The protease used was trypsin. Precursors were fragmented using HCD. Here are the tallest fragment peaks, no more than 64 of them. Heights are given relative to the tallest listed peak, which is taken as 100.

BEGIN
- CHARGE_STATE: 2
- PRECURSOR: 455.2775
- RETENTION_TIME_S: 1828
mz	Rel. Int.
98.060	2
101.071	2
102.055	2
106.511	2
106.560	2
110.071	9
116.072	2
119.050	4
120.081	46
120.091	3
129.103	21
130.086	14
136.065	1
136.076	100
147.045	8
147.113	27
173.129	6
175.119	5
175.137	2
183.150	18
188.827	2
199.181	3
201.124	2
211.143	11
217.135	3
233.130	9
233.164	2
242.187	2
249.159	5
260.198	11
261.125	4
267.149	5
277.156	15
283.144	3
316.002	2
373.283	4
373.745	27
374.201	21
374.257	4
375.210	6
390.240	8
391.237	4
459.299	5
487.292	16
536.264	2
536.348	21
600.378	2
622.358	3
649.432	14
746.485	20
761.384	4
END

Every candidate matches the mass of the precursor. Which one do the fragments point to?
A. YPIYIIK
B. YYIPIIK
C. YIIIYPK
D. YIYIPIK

Select A (YPIYIIK). b and y ions matched: 8 for A, 5 for B, 5 for C and 5 for D.

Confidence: 0.98
Fragment matches: y1-H2O 129.10, y1-NH3 130.09, immonium Y 136.08, y1 147.11, internal-PI-CO 183.15, internal-PI 211.14, a2 233.13, y2-H2O 242.19, internal-IY-CO 249.16, y2 260.20, b2 261.13, internal-IY 277.16, y3 373.28, y6++ 373.75, internal-IYI 390.24, internal-PIYI 487.29, y4 536.35, internal-PIYII 600.38, y5 649.43, y6 746.49